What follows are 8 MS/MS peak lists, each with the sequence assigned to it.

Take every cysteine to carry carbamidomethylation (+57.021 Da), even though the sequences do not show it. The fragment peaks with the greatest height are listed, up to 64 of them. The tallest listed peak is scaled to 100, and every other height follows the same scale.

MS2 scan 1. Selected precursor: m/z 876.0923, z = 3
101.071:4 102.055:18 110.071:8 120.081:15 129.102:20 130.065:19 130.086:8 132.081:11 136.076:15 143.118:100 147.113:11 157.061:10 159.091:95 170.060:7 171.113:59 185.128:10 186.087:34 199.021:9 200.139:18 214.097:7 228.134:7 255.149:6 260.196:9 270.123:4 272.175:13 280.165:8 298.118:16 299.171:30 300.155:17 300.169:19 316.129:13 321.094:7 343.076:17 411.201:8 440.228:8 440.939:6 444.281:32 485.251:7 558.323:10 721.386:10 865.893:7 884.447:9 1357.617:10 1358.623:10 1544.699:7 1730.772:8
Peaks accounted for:
m/z 102.055: imm. E
m/z 129.102: y1-H2O+
m/z 130.086: y1-NH3+
m/z 136.076: imm. Y
m/z 143.118: a2+
m/z 147.113: y1+
m/z 159.091: imm. W
m/z 171.113: b2+
m/z 185.128: int(LA)
m/z 186.087: int(AN)
m/z 200.139: int(NI-CO)
m/z 228.134: int(NI)
m/z 260.196: y2+
m/z 272.175: int(WL-CO)
m/z 298.118: int(EW-H2O)
m/z 299.171: int(LAN)
m/z 300.155: b3+
m/z 300.169: int(WL)
m/z 316.129: int(EW)
m/z 444.281: y4+
m/z 485.251: int(WLAN)
m/z 558.323: y5+
m/z 721.386: y6+
m/z 884.447: y7+
m/z 1357.617: y11+
m/z 1358.623: y11+ isotope
Candidate sequences:
  GLEWLANIWWDDDKYYNPSLK - highly likely

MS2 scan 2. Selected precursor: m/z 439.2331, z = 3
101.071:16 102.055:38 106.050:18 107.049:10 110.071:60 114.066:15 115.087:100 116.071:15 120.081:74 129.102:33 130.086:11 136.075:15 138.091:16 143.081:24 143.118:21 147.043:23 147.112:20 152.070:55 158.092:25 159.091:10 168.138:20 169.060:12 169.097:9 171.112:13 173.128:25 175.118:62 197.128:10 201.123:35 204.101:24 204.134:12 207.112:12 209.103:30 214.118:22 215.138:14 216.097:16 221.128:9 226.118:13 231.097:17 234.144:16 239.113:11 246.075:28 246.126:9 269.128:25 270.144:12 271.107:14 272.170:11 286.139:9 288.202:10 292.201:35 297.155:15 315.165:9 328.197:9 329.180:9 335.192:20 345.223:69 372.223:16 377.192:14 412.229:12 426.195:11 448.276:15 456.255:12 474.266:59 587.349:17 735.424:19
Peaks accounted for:
m/z 102.055: imm. E
m/z 158.092: y1-NH3+
m/z 175.118: y1+
m/z 214.118: b2+
m/z 286.139: int(IGD)
m/z 288.202: y2+
m/z 297.155: b3-H2O+
m/z 315.165: b3+
m/z 328.197: y3-NH3+
m/z 345.223: y3+
m/z 426.195: b4-H2O+
m/z 456.255: y4-H2O+
m/z 474.266: y4+
m/z 587.349: y5+
Candidate sequences:
  VNTEIGDLEGLR - almost certain

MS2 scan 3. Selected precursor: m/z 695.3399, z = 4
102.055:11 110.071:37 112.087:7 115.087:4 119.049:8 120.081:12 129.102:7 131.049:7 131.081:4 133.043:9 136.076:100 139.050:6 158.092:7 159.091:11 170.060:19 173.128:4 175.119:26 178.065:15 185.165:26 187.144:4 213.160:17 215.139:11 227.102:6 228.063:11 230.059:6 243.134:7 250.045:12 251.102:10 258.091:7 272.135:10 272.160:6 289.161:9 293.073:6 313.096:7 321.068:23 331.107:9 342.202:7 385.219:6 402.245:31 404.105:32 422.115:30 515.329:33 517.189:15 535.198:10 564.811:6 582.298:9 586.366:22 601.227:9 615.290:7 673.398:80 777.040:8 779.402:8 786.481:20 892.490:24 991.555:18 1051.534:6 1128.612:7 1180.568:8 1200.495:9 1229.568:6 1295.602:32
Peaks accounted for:
m/z 102.055: imm. E
m/z 112.087: imm. R-NH3
m/z 133.043: a1+
m/z 136.076: imm. Y
m/z 158.092: y1-NH3+
m/z 175.119: y1+
m/z 187.144: int(TL-CO)
m/z 215.139: int(TL)
m/z 227.102: int(PE)
m/z 258.091: int(PC)
m/z 272.135: y2-NH3+
m/z 272.160: int(LSA)
m/z 289.161: y2+
m/z 293.073: a2+
m/z 321.068: b2+
m/z 385.219: y3-NH3+
m/z 402.245: y3+
m/z 404.105: b3-H2O+
m/z 422.115: b3+
m/z 515.329: y4+
m/z 517.189: b4-H2O+
m/z 535.198: b4+
m/z 582.298: int(PEAQR)
m/z 586.366: y5+
m/z 601.227: int(PCVED)
m/z 615.290: b10++
m/z 673.398: y6+
m/z 786.481: y7+
m/z 1229.568: b10+
Candidate sequences:
  CCTLPEAQRLPCVEDYLSAILNR - almost certain

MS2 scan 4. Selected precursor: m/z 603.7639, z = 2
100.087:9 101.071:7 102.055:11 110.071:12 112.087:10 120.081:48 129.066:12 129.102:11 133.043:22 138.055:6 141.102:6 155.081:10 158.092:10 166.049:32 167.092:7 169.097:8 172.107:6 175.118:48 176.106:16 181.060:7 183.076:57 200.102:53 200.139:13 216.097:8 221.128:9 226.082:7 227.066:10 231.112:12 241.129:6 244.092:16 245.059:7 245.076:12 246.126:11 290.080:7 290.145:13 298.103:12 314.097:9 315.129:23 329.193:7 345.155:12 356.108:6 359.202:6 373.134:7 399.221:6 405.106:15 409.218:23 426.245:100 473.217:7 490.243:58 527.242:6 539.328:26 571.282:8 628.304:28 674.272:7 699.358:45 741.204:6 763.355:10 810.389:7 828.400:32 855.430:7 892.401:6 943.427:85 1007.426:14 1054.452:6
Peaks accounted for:
m/z 101.071: imm. Q
m/z 102.055: imm. E
m/z 112.087: imm. R-NH3
m/z 133.043: imm. C(cam)
m/z 158.092: y1-NH3+
m/z 172.107: a2+
m/z 175.118: y1+
m/z 183.076: b2-NH3+
m/z 200.102: b2+
m/z 298.103: b3-NH3+
m/z 315.129: b3+
m/z 329.193: y3-CH4SO+
m/z 373.134: int(QDE)
m/z 405.106: int(DEC)
m/z 426.245: y4-CH4SO+
m/z 473.217: y4-NH3+
m/z 490.243: y4+
m/z 539.328: y5-CH4SO+
m/z 699.358: y6-CH4SO+
m/z 763.355: y6+
m/z 828.400: y7-CH4SO+
m/z 892.401: y7+
m/z 943.427: y8-CH4SO+
m/z 1007.426: y8+
Candidate sequences:
  AQDECLPAM(+15.99)R - almost certain

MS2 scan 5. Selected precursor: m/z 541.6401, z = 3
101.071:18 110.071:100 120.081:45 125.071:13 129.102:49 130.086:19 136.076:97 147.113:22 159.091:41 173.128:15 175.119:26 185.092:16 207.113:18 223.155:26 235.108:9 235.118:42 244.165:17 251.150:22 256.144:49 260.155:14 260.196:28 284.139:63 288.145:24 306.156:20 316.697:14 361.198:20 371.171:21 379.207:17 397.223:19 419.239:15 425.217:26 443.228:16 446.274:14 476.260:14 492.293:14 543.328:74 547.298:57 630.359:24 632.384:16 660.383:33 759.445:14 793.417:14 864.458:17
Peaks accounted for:
m/z 101.071: imm. Q
m/z 110.071: imm. H
m/z 129.102: y1-H2O+
m/z 130.086: y1-NH3+
m/z 136.076: imm. Y
m/z 147.113: y1+
m/z 159.091: imm. W
m/z 185.092: int(SP)
m/z 207.113: int(AY-CO)
m/z 223.155: int(HI-CO)
m/z 235.108: int(AY)
m/z 235.118: int(PH)
m/z 251.150: int(HI)
m/z 256.144: int(PW-CO)
m/z 260.196: y2+
m/z 284.139: int(PW)
m/z 288.145: b3-H2O+
m/z 306.156: b3+
m/z 371.171: int(SPW)
m/z 379.207: int(HIQ)
m/z 397.223: int(PWL)
m/z 419.239: b4+
m/z 446.274: y3+
m/z 476.260: int(PHIQ)
m/z 492.293: int(HIQL)
m/z 543.328: y4+
m/z 547.298: b5+
m/z 630.359: y5+
m/z 632.384: a6+
m/z 660.383: b6+
m/z 759.445: b7+
m/z 793.417: y6+
m/z 864.458: y7+
Candidate sequences:
  APHIQLVAYSPWLK - almost certain

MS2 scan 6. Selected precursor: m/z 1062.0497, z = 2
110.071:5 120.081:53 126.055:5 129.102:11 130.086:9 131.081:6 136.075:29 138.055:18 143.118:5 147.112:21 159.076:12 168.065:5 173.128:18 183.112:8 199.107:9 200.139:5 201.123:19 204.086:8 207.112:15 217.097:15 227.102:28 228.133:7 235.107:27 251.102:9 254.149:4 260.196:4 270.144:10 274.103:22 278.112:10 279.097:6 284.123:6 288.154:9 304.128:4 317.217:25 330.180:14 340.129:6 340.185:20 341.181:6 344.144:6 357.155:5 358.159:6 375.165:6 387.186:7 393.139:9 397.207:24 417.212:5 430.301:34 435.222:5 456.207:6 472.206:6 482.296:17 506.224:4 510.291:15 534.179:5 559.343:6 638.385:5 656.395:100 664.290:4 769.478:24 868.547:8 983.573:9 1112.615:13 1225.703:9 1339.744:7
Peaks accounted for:
m/z 120.081: imm. F
m/z 129.102: y1-H2O+
m/z 130.086: y1-NH3+
m/z 131.081: int(SA-CO)
m/z 136.075: imm. Y
m/z 147.112: y1+
m/z 159.076: int(SA)
m/z 173.128: int(SI-CO)
m/z 183.112: int(SI-H2O)
m/z 199.107: int(PE-CO)
m/z 200.139: int(NL-CO)
m/z 201.123: int(SI)
m/z 207.112: a2+
m/z 217.097: b2-H2O+
m/z 227.102: int(PE)
m/z 228.133: int(NL)
m/z 235.107: b2+
m/z 251.102: int(DY-CO)
m/z 260.196: y2+
m/z 270.144: int(SIS-H2O)
m/z 274.103: int(SAD)
m/z 278.112: int(YN)
m/z 279.097: int(DY)
m/z 288.154: int(SIS)
m/z 317.217: y3+
m/z 330.180: b3-H2O+
m/z 340.185: int(LPE)
m/z 344.144: int(EDV)
m/z 358.159: int(LED)
m/z 387.186: int(ISAD)
m/z 393.139: int(DYN)
m/z 397.207: int(PELG)
m/z 417.212: b4-H2O+
m/z 430.301: y4+
m/z 435.222: b4+
m/z 472.206: int(NLED)
m/z 506.224: int(DYNL)
m/z 510.291: int(PELGI)
m/z 559.343: y5+
m/z 638.385: y6-H2O+
m/z 656.395: y6+
m/z 769.478: y7+
m/z 868.547: y8+
m/z 983.573: y9+
m/z 1112.615: y10+
m/z 1225.703: y11+
m/z 1339.744: y12+
Candidate sequences:
  FSISADYNLEDVLPELGIK - almost certain

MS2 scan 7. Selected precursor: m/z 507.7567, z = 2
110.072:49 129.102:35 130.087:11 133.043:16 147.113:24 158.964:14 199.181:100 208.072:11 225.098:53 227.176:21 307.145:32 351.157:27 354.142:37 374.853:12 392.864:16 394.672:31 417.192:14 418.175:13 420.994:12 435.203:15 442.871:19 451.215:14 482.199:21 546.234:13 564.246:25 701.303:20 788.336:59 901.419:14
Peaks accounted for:
m/z 110.072: imm. H
m/z 129.102: y1-H2O+
m/z 130.087: y1-NH3+
m/z 133.043: imm. C(cam)
m/z 147.113: y1+
m/z 199.181: a2+
m/z 225.098: int(SH)
m/z 227.176: b2+
m/z 307.145: y2+
m/z 351.157: y5++
m/z 354.142: int(SHE)
m/z 394.672: y6++
m/z 417.192: y3-H2O+
m/z 418.175: y3-NH3+
m/z 435.203: y3+
m/z 451.215: y7++
m/z 482.199: int(SHEQ)
m/z 546.234: y4-H2O+
m/z 564.246: y4+
m/z 701.303: y5+
m/z 788.336: y6+
m/z 901.419: y7+
Candidate sequences:
  IISHEQCK - almost certain

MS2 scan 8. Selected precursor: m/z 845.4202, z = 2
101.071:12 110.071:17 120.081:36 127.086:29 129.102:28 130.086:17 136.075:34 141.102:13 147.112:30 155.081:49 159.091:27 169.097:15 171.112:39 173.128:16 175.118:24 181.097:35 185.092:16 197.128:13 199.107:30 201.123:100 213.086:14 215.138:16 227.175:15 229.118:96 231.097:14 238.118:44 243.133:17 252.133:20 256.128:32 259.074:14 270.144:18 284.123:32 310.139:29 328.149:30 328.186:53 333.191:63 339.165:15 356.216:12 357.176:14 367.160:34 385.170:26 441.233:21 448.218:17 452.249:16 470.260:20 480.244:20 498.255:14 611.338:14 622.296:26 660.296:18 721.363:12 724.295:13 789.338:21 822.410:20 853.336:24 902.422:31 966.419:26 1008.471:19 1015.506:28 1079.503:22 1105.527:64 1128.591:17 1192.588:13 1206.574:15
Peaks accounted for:
m/z 129.102: y1-H2O+
m/z 130.086: y1-NH3+
m/z 147.112: y1+
m/z 159.091: imm. W
m/z 171.112: b2+
m/z 238.118: int(GPT-H2O)
m/z 256.128: int(GPT)
m/z 310.139: int(PTE-H2O)
m/z 328.149: int(PTE)
m/z 333.191: y2+
m/z 356.216: int(ELL)
m/z 385.170: int(GPTE)
m/z 441.233: int(PTEL)
m/z 448.218: y3+
m/z 470.260: a5+
m/z 480.244: b5-H2O+
m/z 498.255: b5+
m/z 611.338: b6+
m/z 660.296: y5-CH4SO+
m/z 724.295: y5+
m/z 789.338: y6-CH4SO+
m/z 853.336: y6+
m/z 902.422: y7-CH4SO+
m/z 966.419: y7+
m/z 1015.506: y8-CH4SO+
m/z 1079.503: y8+
m/z 1128.591: y9-CH4SO+
m/z 1192.588: y9+
Candidate sequences:
  IGPTELLIEM(+15.99)EDWK - almost certain

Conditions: Species: Rattus norvegicus. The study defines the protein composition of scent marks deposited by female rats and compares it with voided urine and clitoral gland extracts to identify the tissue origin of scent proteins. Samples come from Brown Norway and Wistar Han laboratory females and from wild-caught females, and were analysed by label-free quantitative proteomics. The proteins underwent trypsin digestion.